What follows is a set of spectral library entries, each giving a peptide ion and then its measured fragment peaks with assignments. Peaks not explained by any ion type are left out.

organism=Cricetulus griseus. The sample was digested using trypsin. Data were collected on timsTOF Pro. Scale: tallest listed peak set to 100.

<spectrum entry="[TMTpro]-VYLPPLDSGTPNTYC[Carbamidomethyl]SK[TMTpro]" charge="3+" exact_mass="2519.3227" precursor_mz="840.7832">
<mz>136.08 305.21 373.17 404.28 423.22 451.32 538.35 567.34 578.29 578.79 652.43 680.43 698.38 861.45 1173.58 1840.90</mz>
<intensity>33 7 5 6 15 6 19 26 7 6 5 100 31 12 35 7</intensity>
<ann>"imm. Y" "intact tag" "internal LDSG" "b1+" "internal PPLD" "y1+" "y2+" "b2+" "y7-H2O++" "y7-NH3++" "a3+" "b3+" "y3+" "y4+" "y7+" "y14+"</ann>
</spectrum>
ID confidence: 99%

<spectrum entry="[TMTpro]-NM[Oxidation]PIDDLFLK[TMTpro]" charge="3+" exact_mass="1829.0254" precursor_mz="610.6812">
<mz>120.08 305.21 419.26 451.32 564.40 566.29 942.48 1006.48</mz>
<intensity>100 13 44 39 27 68 18 10</intensity>
<ann>"imm. F" "intact tag" "b1+" "y1+" "y2+" "b2+" "b6-CH4SO+" "b6+"</ann>
</spectrum>
ID confidence: 99%

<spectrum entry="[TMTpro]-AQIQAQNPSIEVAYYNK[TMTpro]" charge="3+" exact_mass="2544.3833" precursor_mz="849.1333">
<mz>136.08 157.10 167.08 185.09 376.25 427.22 451.32 504.31 526.28 565.36 589.40 597.33 617.39 711.39 728.42 745.45 816.49 891.49 916.55 944.55 962.53 1030.59 1041.57 1058.59 1061.60 1155.65 1190.64 1242.68 1337.76 1467.78</mz>
<intensity>38 20 22 23 5 14 13 26 7 38 5 4 32 5 57 52 49 54 7 50 51 4 13 100 10 9 15 10 16 22</intensity>
<ann>"imm. Y" "internal PS-CO" "internal PS-H2O" "internal PS" "b1+" "internal PSIE" "y1+" "b2+" "internal PSIEV" "y2+" "a3+" "internal PSIEVA" "b3+" "y3-NH3+" "y3+" "b4+" "b5+" "y4+" "a6+" "b6+" "y5+" "a7+" "b7-NH3+" "b7+" "y6+" "b8+" "y7+" "b9+" "b10-H2O+" "b11-NH3+"</ann>
</spectrum>
ID confidence: 99%